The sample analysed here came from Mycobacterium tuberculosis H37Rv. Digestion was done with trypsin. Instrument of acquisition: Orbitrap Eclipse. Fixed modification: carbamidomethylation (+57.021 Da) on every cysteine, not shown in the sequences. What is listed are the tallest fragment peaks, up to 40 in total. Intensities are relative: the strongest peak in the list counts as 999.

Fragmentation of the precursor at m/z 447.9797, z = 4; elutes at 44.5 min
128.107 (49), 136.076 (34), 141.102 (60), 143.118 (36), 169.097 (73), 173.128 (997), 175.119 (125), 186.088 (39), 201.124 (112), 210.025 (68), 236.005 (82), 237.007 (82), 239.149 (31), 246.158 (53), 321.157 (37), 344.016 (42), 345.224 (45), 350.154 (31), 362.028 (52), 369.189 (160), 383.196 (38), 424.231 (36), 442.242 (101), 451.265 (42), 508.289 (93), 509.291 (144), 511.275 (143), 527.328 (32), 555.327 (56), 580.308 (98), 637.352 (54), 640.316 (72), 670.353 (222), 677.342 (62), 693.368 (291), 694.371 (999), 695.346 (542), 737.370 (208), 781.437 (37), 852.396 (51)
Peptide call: RPSTLDPAVDPEGAHAR (0.99)
Theoretical neutral mass: 1787.8915 Da | Precursor mass error: -1.0 ppm | Bond coverage: 9 of 16 | Taxon: Mycobacterium tuberculosis | Measured neutral mass: 1787.890 Da
Matched peaks:
* 670.353 = b6
* 737.370 = y7
* 369.189 = y7++
* 511.275 = y5
* 175.119 = y1
* 442.242 = b4
* 640.316 = y6
* 555.327 = b5
* 246.158 = y2
* 852.396 = y8
* 383.196 = internal-DPAV
* 424.231 = b4-H2O
* 527.328 = a5